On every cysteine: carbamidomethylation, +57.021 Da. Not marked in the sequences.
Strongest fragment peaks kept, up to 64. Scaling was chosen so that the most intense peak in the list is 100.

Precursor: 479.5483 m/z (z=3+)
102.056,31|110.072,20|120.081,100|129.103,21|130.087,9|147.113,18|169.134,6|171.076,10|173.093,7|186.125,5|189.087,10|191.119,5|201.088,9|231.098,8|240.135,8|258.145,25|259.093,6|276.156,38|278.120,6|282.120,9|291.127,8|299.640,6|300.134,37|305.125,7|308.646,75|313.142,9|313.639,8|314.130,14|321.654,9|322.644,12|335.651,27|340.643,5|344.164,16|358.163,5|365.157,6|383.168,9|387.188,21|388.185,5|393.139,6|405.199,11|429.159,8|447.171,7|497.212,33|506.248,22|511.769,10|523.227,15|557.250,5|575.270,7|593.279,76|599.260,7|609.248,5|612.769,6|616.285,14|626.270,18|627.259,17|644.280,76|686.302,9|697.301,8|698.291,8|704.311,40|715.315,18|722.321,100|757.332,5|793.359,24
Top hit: SGHTNFAESTEEK
Reliability: high
Modifications: none
Formula: C59H89N17O25
Explained intensity: 74%
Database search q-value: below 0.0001
Source protein: UBX domain-containing protein 1 (NEZAVI_LOCUS13308, A0A9P0HNM7)
Species: Nezara viridula
What each peak is: 147.113 (y1+) | 276.156 (y2+) | 405.199 (y3+) | 506.248 (y4+) | 593.279 (y5+) | 722.321 (y6+) | 793.359 (y7+) | 282.120 (b3+) | 383.168 (b4+) | 497.212 (b5+) | 644.280 (b6+) | 322.644 (b6++) | 715.315 (b7+) | 358.163 (b7++) | 129.103 (y1-H2O+) | 130.087 (y1-NH3+) | 258.145 (y2-H2O+) | 387.188 (y3-H2O+) | 575.270 (y5-H2O+) | 704.311 (y6-H2O+) | 365.157 (b4-H2O+) | 626.270 (b6-H2O+) | 627.259 (b6-NH3+) | 313.639 (b6-H2O++) | 314.130 (b6-NH3++) | 697.301 (b7-H2O+) | 698.291 (b7-NH3+) | 616.285 (a6+) | 171.076 (internal ST-H2O) | 173.093 (internal AE-CO) | 189.087 (internal ST) | 201.088 (internal AE) | 231.098 (internal TE) | 259.093 (internal EE) | 447.171 (internal ESTE) | 102.056 (E immonium) | 110.072 (H immonium) | 120.081 (F immonium)

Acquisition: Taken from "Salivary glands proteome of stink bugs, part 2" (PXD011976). Taxon: Nezara viridula. Experimental condition: material: salivary glands; sex and stage: mature female; extract: soluble protein extract, trypsin digest. The proteins underwent trypsin digestion. Acquisition instrument: Q Exactive Plus.